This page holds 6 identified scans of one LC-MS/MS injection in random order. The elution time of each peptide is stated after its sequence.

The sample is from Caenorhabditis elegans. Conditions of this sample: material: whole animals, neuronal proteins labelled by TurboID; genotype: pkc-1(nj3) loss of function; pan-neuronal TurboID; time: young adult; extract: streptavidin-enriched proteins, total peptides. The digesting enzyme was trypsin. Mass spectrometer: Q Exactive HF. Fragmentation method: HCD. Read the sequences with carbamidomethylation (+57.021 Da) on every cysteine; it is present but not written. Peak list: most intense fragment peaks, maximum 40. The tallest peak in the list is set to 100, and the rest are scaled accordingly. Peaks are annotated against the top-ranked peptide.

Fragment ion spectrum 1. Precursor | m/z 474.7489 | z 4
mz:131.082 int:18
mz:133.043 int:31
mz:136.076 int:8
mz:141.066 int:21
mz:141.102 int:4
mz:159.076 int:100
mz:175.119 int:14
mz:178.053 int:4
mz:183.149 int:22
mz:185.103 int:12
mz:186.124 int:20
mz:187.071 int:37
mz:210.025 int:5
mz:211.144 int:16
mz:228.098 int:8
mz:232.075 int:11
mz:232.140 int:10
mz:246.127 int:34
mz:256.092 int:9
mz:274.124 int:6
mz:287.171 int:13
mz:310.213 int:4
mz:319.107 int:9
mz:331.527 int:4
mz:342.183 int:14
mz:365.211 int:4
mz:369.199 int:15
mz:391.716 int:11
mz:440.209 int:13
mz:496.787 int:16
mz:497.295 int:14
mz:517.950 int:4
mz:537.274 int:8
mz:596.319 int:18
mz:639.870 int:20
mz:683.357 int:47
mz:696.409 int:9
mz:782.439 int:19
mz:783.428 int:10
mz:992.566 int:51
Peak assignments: {"175.119": "y1 +R", "232.140": "y2 +G", "369.199": "y3 +H", "185.103": "y3 2+", "596.319": "y6 +GGI", "683.357": "y7 +S", "342.183": "y7 2+", "391.716": "y8 2+ +V", "992.566": "y10 +PI", "496.787": "y10 2+", "331.527": "y10 3+", "639.870": "y13 2+ +TGK", "696.409": "y14 2+ +I", "517.950": "y15 3+ +C", "187.071": "b2 +DA", "256.092": "b3-H2O", "159.076": "a2", "183.149": "int(PI-CO)", "186.124": "int(GK)", "211.144": "int(PI)", "232.075": "int(AC)", "246.127": "int(CI-CO)", "274.124": "int(CI)", "287.171": "int(TGK)", "310.213": "int(PIV)", "319.107": "int(SAC)", "133.043": "imm. C(cam)"}
Interpretation: DASACITGKPIVSGGIHGR (99%)
tR = 74.3 min

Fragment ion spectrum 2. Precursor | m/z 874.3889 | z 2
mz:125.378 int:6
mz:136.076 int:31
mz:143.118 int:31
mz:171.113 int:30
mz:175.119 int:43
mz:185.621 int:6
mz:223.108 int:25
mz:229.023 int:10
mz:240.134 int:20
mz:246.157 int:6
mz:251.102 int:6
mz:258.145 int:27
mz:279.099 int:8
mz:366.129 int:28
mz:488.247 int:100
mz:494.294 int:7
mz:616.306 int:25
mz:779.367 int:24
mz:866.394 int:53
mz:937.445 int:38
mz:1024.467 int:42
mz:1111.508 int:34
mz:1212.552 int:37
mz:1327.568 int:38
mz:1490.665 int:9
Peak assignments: {"175.119": "y1 +R", "488.247": "y4 +PTD", "616.306": "y5 +Q", "779.367": "y6 +Y", "866.394": "y7 +S", "937.445": "y8 +A", "1024.467": "y9 +S", "1111.508": "y10 +S", "1212.552": "y11 +T", "1327.568": "y12 +D", "171.113": "b2 +GL", "258.145": "b3 +S", "240.134": "b3-H2O", "143.118": "a2", "223.108": "int(SY-CO)", "251.102": "int(SY)", "279.099": "int(YD)", "366.129": "int(SYD)", "136.076": "imm. Y"}
Interpretation: GLSYDTSSASYQPTDR (99%)
tR = 77.2 min

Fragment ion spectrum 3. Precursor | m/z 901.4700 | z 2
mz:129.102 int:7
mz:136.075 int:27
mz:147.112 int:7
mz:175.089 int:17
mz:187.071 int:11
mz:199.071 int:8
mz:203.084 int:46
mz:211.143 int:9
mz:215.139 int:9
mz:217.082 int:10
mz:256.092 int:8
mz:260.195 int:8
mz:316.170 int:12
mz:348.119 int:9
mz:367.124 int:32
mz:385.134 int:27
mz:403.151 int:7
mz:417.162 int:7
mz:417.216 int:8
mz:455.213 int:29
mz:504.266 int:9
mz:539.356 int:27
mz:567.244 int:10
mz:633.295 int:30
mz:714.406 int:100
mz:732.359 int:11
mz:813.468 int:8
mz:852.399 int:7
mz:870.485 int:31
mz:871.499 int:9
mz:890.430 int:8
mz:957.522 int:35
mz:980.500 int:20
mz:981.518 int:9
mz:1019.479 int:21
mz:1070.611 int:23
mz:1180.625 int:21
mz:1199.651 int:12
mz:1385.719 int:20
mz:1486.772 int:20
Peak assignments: {"147.112": "y1 +K", "260.195": "y2 +L", "504.266": "y4 +ED", "714.406": "y6 +PL", "813.468": "y7 +V", "870.485": "y8 +G", "957.522": "y9 +S", "1070.611": "y10 +L", "1199.651": "y11 +E", "1385.719": "y13 +GE", "1486.772": "y14 +T", "203.084": "b2 +MA", "316.170": "b3 +I", "417.216": "b4 +T", "129.102": "y1-H2O", "175.089": "a2", "187.071": "int(GE)", "211.143": "int(PL)", "215.139": "int(IT)", "417.162": "int(TGEE)", "455.213": "int(PLED)"}
Interpretation: MAITGEELSGVPLEDLK (99%)
tR = 118.2 min

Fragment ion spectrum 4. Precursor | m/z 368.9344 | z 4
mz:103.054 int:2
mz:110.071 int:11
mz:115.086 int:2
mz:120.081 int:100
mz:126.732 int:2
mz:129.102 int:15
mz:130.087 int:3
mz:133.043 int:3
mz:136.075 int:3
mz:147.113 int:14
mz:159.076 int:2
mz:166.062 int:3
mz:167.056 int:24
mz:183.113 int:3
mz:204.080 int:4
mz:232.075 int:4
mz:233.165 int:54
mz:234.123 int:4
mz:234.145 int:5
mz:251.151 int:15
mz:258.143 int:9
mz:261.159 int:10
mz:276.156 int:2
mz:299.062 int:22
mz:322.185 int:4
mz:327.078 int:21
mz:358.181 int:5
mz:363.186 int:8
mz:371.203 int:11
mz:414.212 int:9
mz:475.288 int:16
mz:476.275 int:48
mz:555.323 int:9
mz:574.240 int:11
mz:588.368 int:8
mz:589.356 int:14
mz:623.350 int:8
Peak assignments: {"147.113": "y1 +K", "234.145": "y2 +S", "371.203": "y3 +H", "555.323": "y5 +AI", "358.181": "y6 2+ +C", "251.151": "b2 +LH", "414.212": "b3 +Y", "574.240": "b4 +C", "129.102": "y1-H2O", "130.087": "y1-NH3", "110.071": "imm. H", "133.043": "imm. C(cam)", "136.075": "imm. Y"}
Interpretation: LHYCIACAIHSK (99%)
tR = 79.0 min

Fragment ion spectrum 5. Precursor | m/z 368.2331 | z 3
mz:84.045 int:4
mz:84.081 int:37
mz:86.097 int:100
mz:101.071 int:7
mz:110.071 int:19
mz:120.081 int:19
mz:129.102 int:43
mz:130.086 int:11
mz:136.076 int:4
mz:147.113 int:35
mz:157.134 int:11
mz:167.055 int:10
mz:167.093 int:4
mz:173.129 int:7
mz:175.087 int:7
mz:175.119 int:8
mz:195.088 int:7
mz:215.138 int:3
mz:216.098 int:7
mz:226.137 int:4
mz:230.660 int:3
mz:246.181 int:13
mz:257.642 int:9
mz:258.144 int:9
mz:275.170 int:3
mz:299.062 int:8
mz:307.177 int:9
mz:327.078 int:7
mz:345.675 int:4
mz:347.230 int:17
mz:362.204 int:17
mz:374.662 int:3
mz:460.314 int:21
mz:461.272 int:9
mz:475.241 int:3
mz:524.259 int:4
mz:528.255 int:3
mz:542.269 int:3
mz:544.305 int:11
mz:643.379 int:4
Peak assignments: {"147.113": "y1 +K", "246.181": "y2 +V", "347.230": "y3 +T", "460.314": "y4 +I", "230.660": "y4 2+", "544.305": "b6", "643.379": "b7 +V", "129.102": "y1-H2O", "130.086": "y1-NH3", "215.138": "int(IT)", "258.144": "int(VGT)", "84.081": "imm. K-NH3", "86.097": "imm. L/I"}
Interpretation: KVGTTGVITVK (99%)
tR = 66.3 min

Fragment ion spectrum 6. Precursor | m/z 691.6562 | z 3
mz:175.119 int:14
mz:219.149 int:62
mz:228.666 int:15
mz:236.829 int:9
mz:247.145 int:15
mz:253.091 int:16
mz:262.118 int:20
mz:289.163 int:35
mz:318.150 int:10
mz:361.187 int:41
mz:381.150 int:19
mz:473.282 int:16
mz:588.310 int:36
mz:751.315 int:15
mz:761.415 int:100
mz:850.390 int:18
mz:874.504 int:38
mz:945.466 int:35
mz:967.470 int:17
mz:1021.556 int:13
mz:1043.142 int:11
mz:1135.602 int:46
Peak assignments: {"175.119": "y1 +R", "289.163": "y3 +GG", "473.282": "y5 +AI", "588.310": "y6 +D", "945.466": "y9 +DEI", "253.091": "b2 +DH", "381.150": "b3 +Q", "751.315": "b6 +PCI", "850.390": "b7 +V"}
Interpretation: DHQPCIVFMDEIDAIGGR (99%)
tR = 134.0 min